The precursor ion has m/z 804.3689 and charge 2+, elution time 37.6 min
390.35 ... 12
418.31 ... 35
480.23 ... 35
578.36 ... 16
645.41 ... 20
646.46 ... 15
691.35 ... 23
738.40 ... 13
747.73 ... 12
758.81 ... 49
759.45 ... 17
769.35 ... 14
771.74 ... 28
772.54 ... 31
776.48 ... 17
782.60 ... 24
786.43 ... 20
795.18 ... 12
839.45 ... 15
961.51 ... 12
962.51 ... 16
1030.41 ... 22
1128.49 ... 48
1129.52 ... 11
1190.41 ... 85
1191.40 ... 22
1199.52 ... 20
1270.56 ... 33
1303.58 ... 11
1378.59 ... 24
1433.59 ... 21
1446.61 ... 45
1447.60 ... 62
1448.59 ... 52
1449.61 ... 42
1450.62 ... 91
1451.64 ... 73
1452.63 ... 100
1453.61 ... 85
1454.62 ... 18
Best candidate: [+304.2071]-LC[+57.0215]C[+57.0215]TC[+57.0215]EAAYR (very strong)
Calculated monoisotopic mass: 1606.7227 Da
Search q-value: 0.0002
From protein: Protrudin (ZFYVE27, Q5T4F4)
Protein positions: 163-172
Stretches of unproven order: C5-E6
Assignments: 390.35 -> a1; 418.31 -> b1; 480.23 -> y4; 578.36 -> b2; 738.40 -> b3; 769.35 -> y6; 795.18 -> p-18^2+; 839.45 -> b4; 1030.41 -> y8; 1128.49 -> b6; 1129.52 -> b6 M+1; 1190.41 -> y9; 1191.40 -> y9 M+1; 1199.52 -> b7; 1270.56 -> b8; 1433.59 -> b9

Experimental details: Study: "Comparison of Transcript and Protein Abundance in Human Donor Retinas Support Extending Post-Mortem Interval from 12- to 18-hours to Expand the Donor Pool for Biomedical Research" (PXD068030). Taxonomy: Homo sapiens. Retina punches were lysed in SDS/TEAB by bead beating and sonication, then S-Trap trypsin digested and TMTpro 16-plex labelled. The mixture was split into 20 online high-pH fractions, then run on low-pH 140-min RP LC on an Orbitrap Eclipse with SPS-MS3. The digest was prepared with trypsin. Fragmentation by CID; spectra measured on Orbitrap Eclipse. Fragment tolerance: 0.5 m/z.